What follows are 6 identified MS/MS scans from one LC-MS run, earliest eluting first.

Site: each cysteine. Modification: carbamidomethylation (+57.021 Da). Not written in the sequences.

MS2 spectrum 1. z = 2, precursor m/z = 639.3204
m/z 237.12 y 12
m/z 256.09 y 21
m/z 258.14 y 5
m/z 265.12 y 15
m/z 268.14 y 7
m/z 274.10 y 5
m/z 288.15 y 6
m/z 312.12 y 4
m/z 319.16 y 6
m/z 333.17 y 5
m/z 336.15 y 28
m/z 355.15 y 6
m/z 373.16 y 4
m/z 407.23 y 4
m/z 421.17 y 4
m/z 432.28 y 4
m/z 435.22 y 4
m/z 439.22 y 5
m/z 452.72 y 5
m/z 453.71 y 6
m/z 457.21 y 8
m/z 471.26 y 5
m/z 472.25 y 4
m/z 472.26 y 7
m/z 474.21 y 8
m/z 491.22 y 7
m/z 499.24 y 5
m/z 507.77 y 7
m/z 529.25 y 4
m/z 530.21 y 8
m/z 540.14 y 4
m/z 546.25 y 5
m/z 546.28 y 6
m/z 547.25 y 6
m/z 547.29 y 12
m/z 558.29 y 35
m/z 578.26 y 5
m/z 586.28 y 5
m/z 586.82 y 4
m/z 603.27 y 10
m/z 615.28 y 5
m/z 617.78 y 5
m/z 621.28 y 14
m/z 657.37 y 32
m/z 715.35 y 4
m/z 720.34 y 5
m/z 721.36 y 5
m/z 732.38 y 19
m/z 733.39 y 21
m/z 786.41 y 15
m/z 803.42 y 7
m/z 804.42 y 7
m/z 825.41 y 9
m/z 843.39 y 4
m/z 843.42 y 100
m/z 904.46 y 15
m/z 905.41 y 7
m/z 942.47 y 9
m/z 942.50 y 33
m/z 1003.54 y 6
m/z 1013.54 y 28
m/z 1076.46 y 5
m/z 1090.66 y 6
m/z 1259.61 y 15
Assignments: y(4) 471.26, y(5) +S 558.29, y(6) +V 657.37, y(7) +E 786.41, y(8) +G 843.42, y(9) +V 942.50, y(10) +A 1013.54, b(2) +TY 265.12, b(3) +A 336.15, b(4) +V 435.22, b(6) +GE 621.28, b(7) +V 720.34, y(8)-H2O 825.41, b(6)-H2O 603.27, a(2) 237.12, a(4) 407.23
Plausible peptides:
* TYAVGEVSPQAR	99%
Calculated mass: 1276.6412 Da; Observed mass: 1276.626 Da
Apparently also in the isolation window: DASVTASVVENGK [z=2] - b(3) 274.10, b(5) 474.21, y(5) 546.28, y(7) 732.38, y(8) 803.42, y(9) 904.46, y(10) 1003.54

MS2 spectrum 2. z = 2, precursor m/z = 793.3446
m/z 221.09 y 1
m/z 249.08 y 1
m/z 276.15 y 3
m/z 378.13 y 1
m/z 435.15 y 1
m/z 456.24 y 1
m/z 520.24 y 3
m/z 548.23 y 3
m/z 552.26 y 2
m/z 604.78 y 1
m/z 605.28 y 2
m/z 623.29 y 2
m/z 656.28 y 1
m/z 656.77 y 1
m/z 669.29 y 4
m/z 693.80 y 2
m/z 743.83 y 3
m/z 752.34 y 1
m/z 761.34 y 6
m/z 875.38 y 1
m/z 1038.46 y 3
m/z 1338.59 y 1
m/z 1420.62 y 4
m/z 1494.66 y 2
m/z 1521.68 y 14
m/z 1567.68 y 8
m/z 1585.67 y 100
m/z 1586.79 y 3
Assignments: y(2) +EK 276.15, y(4) +EF 552.26, y(5) +A 623.29, y(7) +DH 875.38, y(8) +Y 1038.46, y(10) 2+ +GI 604.78, y(11) 2+ +E 669.29, b(2) +M[Oxidation]T 249.08, b(3) +E 378.13, b(4) +G 435.15, b(5) +I 548.23, y(5)-H2O 605.28, y(12)-H2O 1420.62, a(5) 520.24, p-CH4SO 2+ 761.34
Plausible peptides:
* M[Oxidation]TEGIYDHAEFEK	90%
Calculated mass: 1584.6766 Da; Observed mass: 1584.675 Da

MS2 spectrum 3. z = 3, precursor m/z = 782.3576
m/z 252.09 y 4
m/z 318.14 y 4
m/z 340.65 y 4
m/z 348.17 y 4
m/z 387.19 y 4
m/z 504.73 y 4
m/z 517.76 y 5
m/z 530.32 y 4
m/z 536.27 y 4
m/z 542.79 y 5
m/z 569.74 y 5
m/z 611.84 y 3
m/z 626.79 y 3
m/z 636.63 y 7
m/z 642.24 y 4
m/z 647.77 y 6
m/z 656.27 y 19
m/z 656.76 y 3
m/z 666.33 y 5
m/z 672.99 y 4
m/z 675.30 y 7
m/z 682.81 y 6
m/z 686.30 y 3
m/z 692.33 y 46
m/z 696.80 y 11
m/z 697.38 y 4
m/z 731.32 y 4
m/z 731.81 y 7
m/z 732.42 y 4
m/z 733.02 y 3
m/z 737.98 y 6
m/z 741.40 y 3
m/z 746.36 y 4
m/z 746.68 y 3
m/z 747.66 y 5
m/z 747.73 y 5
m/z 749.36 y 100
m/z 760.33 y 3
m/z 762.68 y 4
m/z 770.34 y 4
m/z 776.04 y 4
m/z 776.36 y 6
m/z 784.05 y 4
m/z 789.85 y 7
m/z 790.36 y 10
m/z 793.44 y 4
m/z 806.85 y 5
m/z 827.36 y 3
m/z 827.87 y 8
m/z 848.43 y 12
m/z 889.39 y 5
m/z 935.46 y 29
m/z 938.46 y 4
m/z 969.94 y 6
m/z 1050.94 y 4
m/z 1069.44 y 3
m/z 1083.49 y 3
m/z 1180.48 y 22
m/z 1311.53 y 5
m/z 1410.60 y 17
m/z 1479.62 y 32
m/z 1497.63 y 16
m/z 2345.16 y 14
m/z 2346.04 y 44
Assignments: y(6) 692.33, y(7) +G 749.36, y(8) +V 848.43, y(9) +S 935.46, y(10) 2+ +V 517.76, b(7) 2+ 387.19, b(10) +DYE 1180.48, b(11) +M 1311.53, b(11) 2+ 656.27, b(12) +V 1410.60, b(13) +S 1497.63, b(15) 2+ +VG 827.36, y(6)-NH3 675.30, b(12)-H2O 2+ 696.80, b(13)-H2O 1479.62, b(14)-H2O 2+ 789.85, p-H2O 3+ 776.36, internal-MVS 318.14, b(14)-H2O 2+ 13C 790.36
Plausible peptides:
* KIEGTEDDYEMVSVGPTTSMR	90%
Calculated mass: 2344.0563 Da; Observed mass: 2344.051 Da

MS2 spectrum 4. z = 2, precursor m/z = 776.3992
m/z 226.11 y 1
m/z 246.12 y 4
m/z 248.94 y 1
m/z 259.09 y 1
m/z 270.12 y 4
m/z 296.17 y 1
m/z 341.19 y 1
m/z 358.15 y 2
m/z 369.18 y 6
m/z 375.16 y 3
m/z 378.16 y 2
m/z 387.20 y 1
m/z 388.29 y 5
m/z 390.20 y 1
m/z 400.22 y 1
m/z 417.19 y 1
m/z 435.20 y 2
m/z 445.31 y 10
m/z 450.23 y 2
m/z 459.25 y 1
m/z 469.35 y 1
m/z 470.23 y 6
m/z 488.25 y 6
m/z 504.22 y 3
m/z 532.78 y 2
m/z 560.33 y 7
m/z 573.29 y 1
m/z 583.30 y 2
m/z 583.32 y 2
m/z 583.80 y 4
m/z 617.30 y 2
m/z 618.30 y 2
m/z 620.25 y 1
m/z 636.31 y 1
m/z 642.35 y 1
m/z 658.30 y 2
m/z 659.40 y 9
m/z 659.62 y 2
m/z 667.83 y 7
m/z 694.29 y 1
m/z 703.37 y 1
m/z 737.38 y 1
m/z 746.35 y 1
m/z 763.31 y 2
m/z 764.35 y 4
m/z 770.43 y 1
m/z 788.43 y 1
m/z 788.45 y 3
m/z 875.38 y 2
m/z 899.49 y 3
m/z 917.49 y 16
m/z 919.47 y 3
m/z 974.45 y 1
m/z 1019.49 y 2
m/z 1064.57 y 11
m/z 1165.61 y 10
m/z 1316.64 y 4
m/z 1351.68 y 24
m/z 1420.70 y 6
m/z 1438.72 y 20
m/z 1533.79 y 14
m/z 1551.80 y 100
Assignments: y(3) +KLK 388.29, y(4) +G 445.31, y(5) +D 560.33, y(6) +V 659.40, y(7) +E 788.45, y(8) +E 917.49, y(8) 2+ 459.25, y(9) +F 1064.57, y(9) 2+ 532.78, y(10) +T 1165.61, y(10) 2+ 583.32, y(11) +W 1351.68, y(12) +S 1438.72, b(3) +LSW 387.20, b(4) +T 488.25, b(6) +FE 764.35, y(7)-H2O 770.43, y(8)-H2O 899.49, y(8)-H2O 2+ 450.23, y(11)-NH3 2+ 667.83, y(12)-H2O 1420.70, b(3)-H2O 369.18, b(4)-H2O 470.23, b(5)-H2O 617.30, b(6)-H2O 746.35, b(7)-H2O 875.38, b(8)-H2O 974.45, p 1551.80, internal-SWT 375.16, internal-TFE 378.16, internal-VDGK 400.22, internal-WTF-H2O 417.19, internal-WTF 435.20
Plausible peptides:
* LSWTFEEVDGKLK	99%
Calculated mass: 1550.7981 Da; Observed mass: 1550.784 Da

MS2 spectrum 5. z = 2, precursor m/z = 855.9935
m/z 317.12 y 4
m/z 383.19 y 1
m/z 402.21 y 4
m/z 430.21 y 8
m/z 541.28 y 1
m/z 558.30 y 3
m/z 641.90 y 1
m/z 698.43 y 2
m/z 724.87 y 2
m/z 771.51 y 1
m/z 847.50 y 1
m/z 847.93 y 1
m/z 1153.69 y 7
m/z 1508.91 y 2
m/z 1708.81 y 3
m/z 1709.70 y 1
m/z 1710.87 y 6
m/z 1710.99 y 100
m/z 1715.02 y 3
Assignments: y(7) 771.51, y(11) 1153.69, y(14) +NLK 1508.91, b(4) 430.21, b(5)-NH3 541.28, p 1710.99
Plausible peptides:
* MANLKPDAVIIVATVR	90%
Calculated mass: 1709.9862 Da; Observed mass: 1709.972 Da

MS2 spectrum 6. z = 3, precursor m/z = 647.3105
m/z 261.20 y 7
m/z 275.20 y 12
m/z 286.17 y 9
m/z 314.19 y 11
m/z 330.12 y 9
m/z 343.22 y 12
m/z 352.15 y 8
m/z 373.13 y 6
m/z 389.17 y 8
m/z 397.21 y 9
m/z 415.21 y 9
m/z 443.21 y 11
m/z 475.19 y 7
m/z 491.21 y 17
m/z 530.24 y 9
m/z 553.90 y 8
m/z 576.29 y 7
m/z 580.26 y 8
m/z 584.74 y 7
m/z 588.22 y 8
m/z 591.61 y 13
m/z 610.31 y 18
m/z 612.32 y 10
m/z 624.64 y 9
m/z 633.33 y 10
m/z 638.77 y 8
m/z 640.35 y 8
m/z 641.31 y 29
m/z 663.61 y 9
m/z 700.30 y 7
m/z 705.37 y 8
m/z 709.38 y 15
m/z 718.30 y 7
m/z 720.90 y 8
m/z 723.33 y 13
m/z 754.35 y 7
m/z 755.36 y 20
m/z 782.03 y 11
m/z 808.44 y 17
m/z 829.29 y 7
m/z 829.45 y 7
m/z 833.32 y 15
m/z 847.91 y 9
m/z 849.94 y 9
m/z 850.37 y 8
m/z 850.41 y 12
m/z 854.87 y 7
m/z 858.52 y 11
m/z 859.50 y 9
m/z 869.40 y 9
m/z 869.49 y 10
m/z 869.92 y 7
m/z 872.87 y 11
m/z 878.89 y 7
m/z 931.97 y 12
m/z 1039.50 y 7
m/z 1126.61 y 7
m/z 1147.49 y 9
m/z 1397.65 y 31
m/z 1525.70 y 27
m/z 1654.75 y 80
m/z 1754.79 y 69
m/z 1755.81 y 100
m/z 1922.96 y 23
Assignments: y(4) 610.31, y(5) +V 709.38, y(6) +V 808.44, y(9) 2+ +IDD 576.29, y(11) +DM 1397.65, y(12) +Q 1525.70, y(13) +E 1654.75, y(14) +T 1755.81, b(3) +AIT 286.17, y(12)-H2O 2+ 754.35, y(14)-H2O 2+ 869.40, p-H2O 3+ 641.31, internal-DDV 330.12, internal-EQD 373.13, internal-IDDV 443.21, internal-DMID 475.19
Plausible peptides:
* AITEQDMIDDVVFCKR	99%
Calculated mass: 1938.9179 Da; Observed mass: 1938.910 Da

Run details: Proteins were proteolysed with trypsin.